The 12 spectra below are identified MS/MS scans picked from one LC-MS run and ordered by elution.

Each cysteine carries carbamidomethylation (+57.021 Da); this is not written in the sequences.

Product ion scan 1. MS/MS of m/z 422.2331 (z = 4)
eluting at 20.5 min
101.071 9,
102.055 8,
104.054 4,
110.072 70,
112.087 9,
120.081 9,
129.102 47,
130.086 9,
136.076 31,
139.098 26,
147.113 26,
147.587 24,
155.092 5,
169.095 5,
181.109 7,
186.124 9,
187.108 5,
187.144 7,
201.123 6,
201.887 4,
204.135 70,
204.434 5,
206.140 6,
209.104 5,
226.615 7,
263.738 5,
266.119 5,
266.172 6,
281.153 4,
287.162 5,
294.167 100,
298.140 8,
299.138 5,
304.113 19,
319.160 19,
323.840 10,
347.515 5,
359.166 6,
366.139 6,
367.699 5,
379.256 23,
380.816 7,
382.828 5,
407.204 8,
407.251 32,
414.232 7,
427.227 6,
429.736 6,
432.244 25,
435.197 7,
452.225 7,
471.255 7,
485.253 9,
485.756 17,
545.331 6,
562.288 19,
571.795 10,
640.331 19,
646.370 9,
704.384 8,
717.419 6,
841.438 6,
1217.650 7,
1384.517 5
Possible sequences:
1) RHIPEAHQATLLDGK, firm
Mass error: +1.4 ppm
Order taken from the database: R1-H2, P4-A6
Fragment matches:
- y_1, 147.113
- y_2, 204.135
- y_3, 319.160
- y_4, 432.244
- y_5, 545.331
- y_6, 646.370
- y_7, 717.419
- y_12²⁺, 640.331
- y_12³⁺, 427.227
- b_2, 294.167
- b_2²⁺, 147.587
- b_3, 407.251
- b_6, 704.384
- b_7, 841.438
- b_7³⁺, 281.153
- b_8²⁺, 485.253
- b_8³⁺, 323.840
- b_9³⁺, 347.515
- y_1-H2O, 129.102
- y_1-NH3, 130.086
- y_2-H2O, 186.124
- y_2-NH3, 187.108
- y_4-H2O, 414.232
- b_10-H2O²⁺, 562.288
- a_2, 266.172
- a_3, 379.256
- AH-CO internal, 181.109
- AH internal, 209.104
- PEA internal, 298.140
- PEAH internal, 435.197
- immonium Q, 101.071
- immonium E, 102.055
- immonium H, 110.072
- immonium R-NH3, 112.087

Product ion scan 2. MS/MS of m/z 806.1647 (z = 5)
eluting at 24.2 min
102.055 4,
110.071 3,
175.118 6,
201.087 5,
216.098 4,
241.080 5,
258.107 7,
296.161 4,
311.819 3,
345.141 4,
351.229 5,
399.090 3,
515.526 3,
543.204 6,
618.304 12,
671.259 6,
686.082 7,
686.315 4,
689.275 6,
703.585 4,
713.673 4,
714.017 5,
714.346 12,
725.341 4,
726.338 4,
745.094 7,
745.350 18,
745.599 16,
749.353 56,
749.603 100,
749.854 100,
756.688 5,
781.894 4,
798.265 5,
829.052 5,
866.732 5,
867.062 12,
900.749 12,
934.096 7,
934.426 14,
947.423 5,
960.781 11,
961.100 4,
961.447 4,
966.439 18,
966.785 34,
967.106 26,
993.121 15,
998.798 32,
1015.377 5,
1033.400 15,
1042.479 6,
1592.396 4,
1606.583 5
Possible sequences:
1) EASDGTGASQEPPTTDSQEAQSPGHSSAGQEGEDTLRRR, good
Mass error: +1.3 ppm
Order taken from the database: E1-A2, S3-A8, S9-E11, D16-Q18, A20-S22, P23-D34, T35-R38
Fragment matches:
- y_1, 175.118
- y_5²⁺, 351.229
- y_17³⁺, 618.304
- y_20³⁺, 713.673
- y_21³⁺, 756.688
- y_24³⁺, 866.732
- y_26³⁺, 934.096
- y_27³⁺, 966.439
- y_28³⁺, 998.798
- b_2, 201.087
- b_8, 689.275
- b_11, 1033.400
- b_6-H2O, 543.204
- b_8-H2O, 671.259
- a_1, 102.055
- GTG internal, 216.098
- PPT internal, 296.161
- SQE internal, 345.141
- immonium H, 110.071
- y_24³⁺ 13C, 867.062
- y_26³⁺ 13C, 934.426

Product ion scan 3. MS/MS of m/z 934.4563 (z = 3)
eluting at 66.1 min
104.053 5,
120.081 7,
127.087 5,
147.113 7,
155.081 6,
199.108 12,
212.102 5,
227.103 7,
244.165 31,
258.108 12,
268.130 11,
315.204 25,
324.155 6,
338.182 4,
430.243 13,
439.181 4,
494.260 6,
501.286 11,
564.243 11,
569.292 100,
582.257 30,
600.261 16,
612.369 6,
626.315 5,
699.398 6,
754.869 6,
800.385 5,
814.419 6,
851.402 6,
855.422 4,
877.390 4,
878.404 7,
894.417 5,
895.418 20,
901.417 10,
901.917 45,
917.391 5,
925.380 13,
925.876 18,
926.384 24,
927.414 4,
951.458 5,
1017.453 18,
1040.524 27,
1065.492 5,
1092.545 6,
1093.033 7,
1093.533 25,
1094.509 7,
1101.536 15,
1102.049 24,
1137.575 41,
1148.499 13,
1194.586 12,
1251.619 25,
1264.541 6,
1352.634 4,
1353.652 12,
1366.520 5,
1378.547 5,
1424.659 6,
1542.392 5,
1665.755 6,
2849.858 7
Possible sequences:
1) AGPEGTSPPTPTPSTATGGPPEDSPTVAPK, good
Mass error: +2.4 ppm
Order taken from the database: A1-S7, P8-T10, P11-T17, P21-E22, P25-V27
Fragment matches:
- y_1, 147.113
- y_2, 244.165
- y_3, 315.204
- y_6, 612.369
- y_7, 699.398
- y_8, 814.419
- y_10, 1040.524
- y_11, 1137.575
- y_11²⁺, 569.292
- y_12, 1194.586
- y_13, 1251.619
- y_13²⁺, 626.315
- y_23²⁺, 1101.536
- b_7, 600.261
- b_10, 895.418
- y_23-H2O²⁺, 1092.545
- y_23-NH3²⁺, 1093.033
- b_7-H2O, 582.257
- b_10-H2O, 877.390
- GP-CO internal, 127.087
- GP internal, 155.081
- PT internal, 199.108
- GGP internal, 212.102
- PE internal, 227.103
- PPE internal, 324.155
- PPED internal, 439.181
- PPTPT internal, 494.260

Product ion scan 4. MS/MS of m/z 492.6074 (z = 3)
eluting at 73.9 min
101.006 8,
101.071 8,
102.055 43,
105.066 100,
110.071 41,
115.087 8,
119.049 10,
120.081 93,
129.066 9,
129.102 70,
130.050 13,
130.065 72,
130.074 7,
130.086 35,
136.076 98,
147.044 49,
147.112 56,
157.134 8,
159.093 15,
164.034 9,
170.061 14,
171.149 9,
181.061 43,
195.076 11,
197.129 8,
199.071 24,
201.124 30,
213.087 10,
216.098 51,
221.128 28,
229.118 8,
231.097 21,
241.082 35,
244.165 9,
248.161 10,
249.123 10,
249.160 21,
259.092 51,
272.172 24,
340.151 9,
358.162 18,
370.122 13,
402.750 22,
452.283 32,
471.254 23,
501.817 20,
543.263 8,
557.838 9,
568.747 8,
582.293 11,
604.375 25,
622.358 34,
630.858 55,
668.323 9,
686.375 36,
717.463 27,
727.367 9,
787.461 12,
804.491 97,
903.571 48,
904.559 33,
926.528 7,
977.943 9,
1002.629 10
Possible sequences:
1) SQEEVVSLLRSTK, firm
Mass error: +0.8 ppm
Order taken from the database: S1-Q2, L9-S11
Fragment matches:
- y_1, 147.112
- y_2, 248.161
- y_5, 604.375
- y_6, 717.463
- y_7, 804.491
- y_7²⁺, 402.750
- y_8, 903.571
- y_8²⁺, 452.283
- y_9, 1002.629
- y_9²⁺, 501.817
- y_11²⁺, 630.858
- b_2, 216.098
- y_1-H2O, 129.102
- y_1-NH3, 130.086
- y_3-H2O²⁺, 159.093
- y_7-NH3, 787.461
- y_12-NH3²⁺, 686.375
- b_2-NH3, 199.071
- EEV-H2O internal, 340.151
- EEV internal, 358.162
- immonium Q, 101.071
- immonium E, 102.055

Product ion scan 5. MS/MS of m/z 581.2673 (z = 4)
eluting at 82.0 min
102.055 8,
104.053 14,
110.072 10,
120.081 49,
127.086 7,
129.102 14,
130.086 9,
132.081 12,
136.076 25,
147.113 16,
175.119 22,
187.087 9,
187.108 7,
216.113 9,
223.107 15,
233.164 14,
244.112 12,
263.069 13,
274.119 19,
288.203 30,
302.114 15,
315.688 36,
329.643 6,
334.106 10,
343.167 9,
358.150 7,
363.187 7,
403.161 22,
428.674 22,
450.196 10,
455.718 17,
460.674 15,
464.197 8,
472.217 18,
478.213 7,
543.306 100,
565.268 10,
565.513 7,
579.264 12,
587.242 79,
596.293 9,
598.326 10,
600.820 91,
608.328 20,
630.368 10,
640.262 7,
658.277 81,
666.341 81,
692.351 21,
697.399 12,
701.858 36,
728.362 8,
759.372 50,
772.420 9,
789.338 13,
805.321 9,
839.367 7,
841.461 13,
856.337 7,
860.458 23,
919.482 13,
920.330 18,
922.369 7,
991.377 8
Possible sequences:
1) RDAEDAM(+15.99)DAMDGAVLDGRELR, firm
Mass error: +1.1 ppm
Order taken from the database: R1-E4, G12-L15, G17-E19
Fragment matches:
- y_1, 175.119
- y_2, 288.203
- y_5, 630.368
- y_5²⁺, 315.688
- y_10²⁺, 543.306
- y_11²⁺, 600.820
- y_12²⁺, 666.341
- y_13²⁺, 701.858
- y_14²⁺, 759.372
- b_4, 472.217
- b_5, 587.242
- b_6, 658.277
- b_6²⁺, 329.643
- b_7, 805.321
- b_7²⁺, 403.161
- b_8²⁺, 460.674
- b_9, 991.377
- b_15²⁺, 789.338
- y_6-NH3, 728.362
- b_6-H2O, 640.262
- b_8-CH4SO, 856.337
- precursor-CH4SO⁴⁺, 565.268
- M(+15.99)D internal, 263.069
- DAM(+15.99) internal, 334.106
- immonium E, 102.055
- immonium M, 104.053

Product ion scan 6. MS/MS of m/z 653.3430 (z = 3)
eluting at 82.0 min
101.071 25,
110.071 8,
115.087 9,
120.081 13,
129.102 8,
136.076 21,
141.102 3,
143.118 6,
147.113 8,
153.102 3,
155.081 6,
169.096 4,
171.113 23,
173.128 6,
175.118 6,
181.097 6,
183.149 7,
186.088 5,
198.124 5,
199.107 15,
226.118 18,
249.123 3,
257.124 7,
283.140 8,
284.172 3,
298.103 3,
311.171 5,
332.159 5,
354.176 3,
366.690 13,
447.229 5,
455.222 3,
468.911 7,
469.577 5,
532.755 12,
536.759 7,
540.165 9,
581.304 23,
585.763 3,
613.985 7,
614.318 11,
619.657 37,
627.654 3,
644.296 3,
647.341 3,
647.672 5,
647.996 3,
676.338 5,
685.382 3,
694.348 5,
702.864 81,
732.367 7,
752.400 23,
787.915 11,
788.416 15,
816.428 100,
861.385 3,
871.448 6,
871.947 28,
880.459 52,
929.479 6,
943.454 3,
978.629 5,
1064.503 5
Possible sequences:
1) TPQGAVPAYLLDREGQSR, good
Mass error: +2.8 ppm
Order taken from the database: P7-D12, R13-E14, G15-S17
Fragment matches:
- y_1, 175.118
- y_4, 447.229
- y_6, 732.367
- y_6²⁺, 366.690
- y_12²⁺, 702.864
- y_13²⁺, 752.400
- y_14²⁺, 787.915
- y_15²⁺, 816.428
- y_16²⁺, 880.459
- y_17³⁺, 619.657
- b_2, 199.107
- b_5, 455.222
- y_8-NH3, 943.454
- y_12-NH3²⁺, 694.348
- y_16-H2O²⁺, 871.448
- y_16-NH3²⁺, 871.947
- b_2-H2O, 181.097
- a_2, 171.113
- precursor-H2O³⁺, 647.341
- precursor-NH3³⁺, 647.672
- PA-CO internal, 141.102
- PA internal, 169.096
- QG internal, 186.088
- PQ-CO internal, 198.124
- PQ internal, 226.118
- QGA internal, 257.124
- PQG internal, 283.140
- PAY internal, 332.159
- PQGA internal, 354.176
- immonium Q, 101.071
- immonium Y, 136.076
- y_14²⁺ 13C, 788.416

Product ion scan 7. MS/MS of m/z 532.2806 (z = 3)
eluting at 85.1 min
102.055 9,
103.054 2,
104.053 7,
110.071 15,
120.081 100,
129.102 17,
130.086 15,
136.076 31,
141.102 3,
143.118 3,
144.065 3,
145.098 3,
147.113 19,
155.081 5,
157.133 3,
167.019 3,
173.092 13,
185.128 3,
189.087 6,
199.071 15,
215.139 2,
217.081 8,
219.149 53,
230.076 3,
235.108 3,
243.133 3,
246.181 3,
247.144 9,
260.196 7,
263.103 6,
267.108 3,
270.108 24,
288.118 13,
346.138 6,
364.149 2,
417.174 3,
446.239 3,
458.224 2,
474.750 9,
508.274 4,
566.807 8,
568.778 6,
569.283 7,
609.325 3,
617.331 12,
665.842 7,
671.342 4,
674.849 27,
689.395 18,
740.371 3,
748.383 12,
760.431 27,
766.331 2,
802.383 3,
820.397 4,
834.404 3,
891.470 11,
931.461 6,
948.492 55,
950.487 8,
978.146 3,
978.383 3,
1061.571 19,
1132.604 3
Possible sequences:
1) VFDTALGMAGSRELK, firm
Mass error: +0.9 ppm
Order taken from the database: G10-E13
Fragment matches:
- y_1, 147.113
- y_2, 260.196
- y_6, 689.395
- y_7, 760.431
- y_8, 891.470
- y_8²⁺, 446.239
- y_9, 948.492
- y_9²⁺, 474.750
- y_10, 1061.571
- y_11, 1132.604
- y_11²⁺, 566.807
- y_12²⁺, 617.331
- y_13²⁺, 674.849
- y_14²⁺, 748.383
- b_2, 247.144
- y_1-H2O, 129.102
- y_1-NH3, 130.086
- y_9-NH3, 931.461
- y_13-H2O²⁺, 665.842
- a_2, 219.149
- TA-CO internal, 145.098
- TA-H2O internal, 155.081
- AL-CO internal, 157.133
- TA internal, 173.092
- AL internal, 185.128
- DT-CO internal, 189.087
- DT-H2O internal, 199.071
- EL-CO internal, 215.139
- DT internal, 217.081
- FD-CO internal, 235.108
- EL internal, 243.133
- FD internal, 263.103
- DTA-H2O internal, 270.108
- DTA internal, 288.118
- FDT-H2O internal, 346.138
- FDT internal, 364.149
- immonium E, 102.055
- immonium M, 104.053
- immonium F, 120.081

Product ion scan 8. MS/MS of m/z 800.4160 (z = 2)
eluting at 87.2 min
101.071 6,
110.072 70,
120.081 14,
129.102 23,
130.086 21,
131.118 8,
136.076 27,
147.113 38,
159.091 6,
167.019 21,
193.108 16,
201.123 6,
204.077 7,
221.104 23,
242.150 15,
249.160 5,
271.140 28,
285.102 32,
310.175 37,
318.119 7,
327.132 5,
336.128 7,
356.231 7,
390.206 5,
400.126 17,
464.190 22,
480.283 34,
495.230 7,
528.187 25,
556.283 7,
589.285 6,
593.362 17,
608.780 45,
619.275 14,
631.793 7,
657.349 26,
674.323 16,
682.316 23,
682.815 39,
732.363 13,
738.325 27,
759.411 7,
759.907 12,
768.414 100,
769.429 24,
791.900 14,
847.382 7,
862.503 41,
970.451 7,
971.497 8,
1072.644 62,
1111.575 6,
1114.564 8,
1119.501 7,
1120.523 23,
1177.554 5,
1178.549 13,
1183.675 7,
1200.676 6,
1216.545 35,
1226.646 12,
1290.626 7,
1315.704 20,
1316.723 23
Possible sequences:
1) HM(+15.99)DQPLPTAIGLYK, firm
Mass error: +3.0 ppm
Order taken from the database: H1-M2, P5-L6, P7-A9
Fragment matches:
- y_1, 147.113
- y_2, 310.175
- y_4, 480.283
- y_5, 593.362
- y_8, 862.503
- y_10, 1072.644
- y_11, 1200.676
- y_12, 1315.704
- b_2, 285.102
- b_3, 400.126
- b_4, 528.187
- b_6, 738.325
- b_11, 1177.554
- b_11²⁺, 589.285
- b_12, 1290.626
- y_1-H2O, 129.102
- y_1-NH3, 130.086
- y_11-NH3, 1183.675
- b_2-CH4SO, 221.104
- b_3-CH4SO, 336.128
- b_4-CH4SO, 464.190
- b_6-CH4SO, 674.323
- b_9-H2O²⁺, 495.230
- b_12-CH4SO, 1226.646
- precursor-CH4SO²⁺, 768.414
- precursor-NH3²⁺, 791.900
- AIG internal, 242.150
- immonium Q, 101.071
- immonium H, 110.072
- immonium Y, 136.076

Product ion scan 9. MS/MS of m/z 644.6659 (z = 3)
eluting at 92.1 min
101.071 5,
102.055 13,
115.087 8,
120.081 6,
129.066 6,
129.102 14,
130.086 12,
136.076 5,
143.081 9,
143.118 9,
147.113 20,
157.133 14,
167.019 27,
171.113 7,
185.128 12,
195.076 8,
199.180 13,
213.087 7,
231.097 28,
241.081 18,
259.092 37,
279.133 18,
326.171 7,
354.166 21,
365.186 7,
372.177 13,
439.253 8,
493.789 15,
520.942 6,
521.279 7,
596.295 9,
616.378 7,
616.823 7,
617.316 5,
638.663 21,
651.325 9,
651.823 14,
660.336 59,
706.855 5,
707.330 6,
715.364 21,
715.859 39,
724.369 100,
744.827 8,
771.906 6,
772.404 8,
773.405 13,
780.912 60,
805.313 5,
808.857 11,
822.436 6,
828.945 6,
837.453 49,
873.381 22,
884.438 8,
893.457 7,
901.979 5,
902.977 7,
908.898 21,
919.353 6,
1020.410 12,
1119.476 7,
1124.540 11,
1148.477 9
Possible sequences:
1) EELIQSMDRVDREIAK, firm
Mass error: -1.2 ppm
Order taken from the database: M7-D8, R9-D11, R12-A15
Fragment matches:
- y_1, 147.113
- y_5, 616.378
- y_8²⁺, 493.789
- y_10²⁺, 616.823
- y_11²⁺, 660.336
- y_12²⁺, 724.369
- y_13²⁺, 780.912
- y_13³⁺, 520.942
- y_14²⁺, 837.453
- y_15²⁺, 901.979
- b_2, 259.092
- b_3, 372.177
- y_1-H2O, 129.102
- y_1-NH3, 130.086
- y_11-NH3²⁺, 651.823
- y_12-H2O²⁺, 715.364
- y_12-NH3²⁺, 715.859
- y_13-H2O²⁺, 771.906
- y_13-NH3²⁺, 772.404
- y_14-NH3²⁺, 828.945
- b_2-H2O, 241.081
- b_3-H2O, 354.166
- b_5-NH3, 596.295
- b_15-H2O²⁺, 884.438
- a_1, 102.055
- a_2, 231.097
- precursor-H2O³⁺, 638.663
- IA-CO internal, 157.133
- IA internal, 185.128
- immonium Q, 101.071
- y_13³⁺ 13C, 521.279

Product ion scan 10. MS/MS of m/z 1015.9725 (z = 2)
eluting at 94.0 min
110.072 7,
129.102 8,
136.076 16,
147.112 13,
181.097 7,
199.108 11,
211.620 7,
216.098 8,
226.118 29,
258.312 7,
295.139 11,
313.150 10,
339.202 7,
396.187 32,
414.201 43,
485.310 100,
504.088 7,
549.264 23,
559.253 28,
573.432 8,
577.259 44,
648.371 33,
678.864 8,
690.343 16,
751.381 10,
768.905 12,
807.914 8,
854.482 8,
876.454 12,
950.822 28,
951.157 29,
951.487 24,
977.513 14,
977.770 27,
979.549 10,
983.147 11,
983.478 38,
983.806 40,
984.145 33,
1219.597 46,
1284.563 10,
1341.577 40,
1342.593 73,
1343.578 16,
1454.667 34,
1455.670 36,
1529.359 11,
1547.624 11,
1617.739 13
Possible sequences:
1) PTNTYIGEDNYDYPQIK, firm
Mass error: +1.7 ppm
Order taken from the database: P1-T2, E8-D12, P14-I16
Fragment matches:
- y_1, 147.112
- y_4, 485.310
- y_5, 648.371
- y_10, 1284.563
- y_11, 1341.577
- y_12, 1454.667
- y_13, 1617.739
- b_2, 199.108
- b_3, 313.150
- b_4, 414.201
- b_5, 577.259
- b_6, 690.343
- y_1-H2O, 129.102
- b_2-H2O, 181.097
- b_3-H2O, 295.139
- b_4-H2O, 396.187
- b_5-H2O, 559.253
- a_5, 549.264
- TN internal, 216.098
- PQ internal, 226.118
- PQI internal, 339.202
- immonium Y, 136.076
- y_12 13C, 1455.670

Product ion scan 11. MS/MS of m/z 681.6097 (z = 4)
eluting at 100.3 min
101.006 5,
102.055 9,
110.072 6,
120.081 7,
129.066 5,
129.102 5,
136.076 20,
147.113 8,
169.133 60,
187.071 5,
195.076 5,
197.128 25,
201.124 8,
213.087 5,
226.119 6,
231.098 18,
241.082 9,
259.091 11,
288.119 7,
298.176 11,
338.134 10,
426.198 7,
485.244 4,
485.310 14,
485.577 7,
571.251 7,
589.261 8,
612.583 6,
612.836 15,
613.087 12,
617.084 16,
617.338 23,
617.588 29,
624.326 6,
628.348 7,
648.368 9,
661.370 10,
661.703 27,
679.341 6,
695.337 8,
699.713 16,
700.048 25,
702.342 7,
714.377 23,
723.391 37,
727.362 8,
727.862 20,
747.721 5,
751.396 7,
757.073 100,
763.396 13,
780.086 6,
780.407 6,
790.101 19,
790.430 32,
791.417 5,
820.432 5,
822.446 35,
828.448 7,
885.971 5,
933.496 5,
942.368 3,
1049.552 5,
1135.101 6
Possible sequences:
1) EEPVTADVINPMALRQREELREK, good
Mass error: +0.9 ppm
Order taken from the database: I9-N10, P11-E22
Fragment matches:
- y_1, 147.113
- y_13²⁺, 828.448
- y_15³⁺, 628.348
- y_16³⁺, 661.370
- y_17³⁺, 699.713
- y_18³⁺, 723.391
- y_19²⁺, 1135.101
- y_19³⁺, 757.073
- y_20³⁺, 790.101
- y_21³⁺, 822.446
- y_21⁴⁺, 617.084
- b_2, 259.091
- y_1-H2O, 129.102
- y_15-NH3²⁺, 933.496
- b_2-H2O, 241.082
- b_3-H2O, 338.134
- a_1, 102.055
- a_2, 231.098
- TAD internal, 288.119
- PVT internal, 298.176
- y_21⁴⁺ 13C, 617.338
- y_21⁴⁺ 13C2, 617.588
- y_17³⁺ 13C, 700.048
- y_20³⁺ 13C, 790.430

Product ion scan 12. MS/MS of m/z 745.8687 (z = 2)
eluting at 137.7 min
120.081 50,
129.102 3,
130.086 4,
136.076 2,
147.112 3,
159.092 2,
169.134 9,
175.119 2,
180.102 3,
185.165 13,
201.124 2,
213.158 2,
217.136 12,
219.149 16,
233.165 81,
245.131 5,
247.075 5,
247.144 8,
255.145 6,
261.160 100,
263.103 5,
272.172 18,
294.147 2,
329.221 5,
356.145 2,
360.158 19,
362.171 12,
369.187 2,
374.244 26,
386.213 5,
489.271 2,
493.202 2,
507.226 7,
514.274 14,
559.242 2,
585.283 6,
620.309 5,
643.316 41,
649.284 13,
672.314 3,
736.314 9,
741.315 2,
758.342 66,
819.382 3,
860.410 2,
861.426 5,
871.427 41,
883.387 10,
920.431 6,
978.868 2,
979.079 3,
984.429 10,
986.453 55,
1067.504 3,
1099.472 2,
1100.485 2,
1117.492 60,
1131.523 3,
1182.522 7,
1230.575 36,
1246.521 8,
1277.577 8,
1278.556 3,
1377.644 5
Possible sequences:
1) IFLMDLN(+0.98)EQNPR, firm
Mass error: -0.4 ppm
Order taken from the database: none
Fragment matches:
- y_1, 175.119
- y_2, 272.172
- y_3, 386.213
- y_4, 514.274
- y_5, 643.316
- y_6, 758.342
- y_7, 871.427
- y_8, 986.453
- y_9, 1117.492
- y_10, 1230.575
- y_11, 1377.644
- b_2, 261.160
- b_3, 374.244
- b_5, 620.309
- y_2-NH3, 255.145
- y_3-NH3, 369.187
- y_6-NH3, 741.315
- a_2, 233.165
- LM-CO internal, 217.136
- LM internal, 245.131
- MD internal, 247.075
- LMD internal, 360.158
- FLMD internal, 507.226
- immonium F, 120.081

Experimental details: Sample origin: Homo sapiens. The sample: method: Q Exactive, LC-MS/MS. Cleaved with trypsin. Which fragmentation method? HCD.